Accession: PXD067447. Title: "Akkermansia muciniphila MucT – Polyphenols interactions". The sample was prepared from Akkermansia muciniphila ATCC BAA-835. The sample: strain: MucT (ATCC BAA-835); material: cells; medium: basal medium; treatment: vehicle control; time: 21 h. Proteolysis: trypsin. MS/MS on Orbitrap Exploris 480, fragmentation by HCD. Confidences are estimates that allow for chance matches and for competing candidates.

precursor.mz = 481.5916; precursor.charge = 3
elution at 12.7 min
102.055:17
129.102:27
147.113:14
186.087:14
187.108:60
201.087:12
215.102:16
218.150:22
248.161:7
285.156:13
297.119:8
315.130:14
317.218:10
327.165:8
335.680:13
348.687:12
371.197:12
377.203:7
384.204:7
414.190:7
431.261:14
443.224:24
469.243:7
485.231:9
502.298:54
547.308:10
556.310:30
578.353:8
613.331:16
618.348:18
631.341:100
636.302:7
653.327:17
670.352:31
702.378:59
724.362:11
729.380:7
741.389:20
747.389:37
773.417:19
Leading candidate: NKEALNAAEANVAK, firm
Molecular formula: C60H103N19O22
Monoisotopic mass: 1441.7525 Da
Error: +0.3 ppm
Bond coverage: 10 of 13
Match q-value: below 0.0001
Species: Akkermansia muciniphila
Observed mass: 1441.753 Da
Stretches of unproven order: N1-A4
Annotated peaks: imm(E) (102.055), y1-H2O (129.102), y1 (147.113), int. NA (186.087), int. EA (201.087), y2 (218.150), int. ANV (285.156), int. EAN-H2O (297.119), int. EAN (315.130), y3 (317.218), b6-NH3 2+ (327.165), b6 2+ (335.680), b7 2+ (371.197), y4 (431.261), b4 (443.224), y5 (502.298), b5 (556.310), y6-H2O (613.331), y6 (631.341), b6-NH3 (653.327), b6 (670.352), y7 (702.378), b7-NH3 (724.362), b7 (741.389), y8 (773.417)